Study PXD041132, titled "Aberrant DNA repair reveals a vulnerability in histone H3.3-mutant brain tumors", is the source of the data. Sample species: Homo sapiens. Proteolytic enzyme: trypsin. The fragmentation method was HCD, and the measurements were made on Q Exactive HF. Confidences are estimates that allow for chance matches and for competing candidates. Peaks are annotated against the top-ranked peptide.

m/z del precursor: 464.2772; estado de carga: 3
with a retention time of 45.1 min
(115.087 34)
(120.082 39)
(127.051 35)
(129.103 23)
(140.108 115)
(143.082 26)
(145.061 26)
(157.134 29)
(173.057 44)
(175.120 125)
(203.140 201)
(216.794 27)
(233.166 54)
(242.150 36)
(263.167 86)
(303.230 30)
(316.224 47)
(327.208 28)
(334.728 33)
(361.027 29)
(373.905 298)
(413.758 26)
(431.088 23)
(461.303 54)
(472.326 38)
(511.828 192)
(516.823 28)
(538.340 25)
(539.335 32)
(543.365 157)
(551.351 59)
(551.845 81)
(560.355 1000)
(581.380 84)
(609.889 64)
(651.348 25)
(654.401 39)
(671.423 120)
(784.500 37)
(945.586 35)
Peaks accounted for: 145.061 (a2); 173.057 (b2); 175.120 (y1); 373.905 (y9^3+); 461.303 (y7^2+); 511.828 (y8^2+); 539.335 (int. PTK[Propionyl]R); 551.351 (y9-H2O^2+); 551.845 (y9-NH3^2+); 560.355 (y9^2+); 581.380 (y5); 609.889 (y10^2+)
Top hit: GDVPTK[Propionyl]RPPVLR 90%
Mods: propionylation on K6
Precursor error: +0.4 ppm
Intensity explained: 59%
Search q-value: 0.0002
From protein: Large ribosomal subunit protein eL8 (RPL7A, P62424)
Measured neutral mass: 1389.810 Da
Stretches of unproven order: G1-D2, K6-R7, P8-L11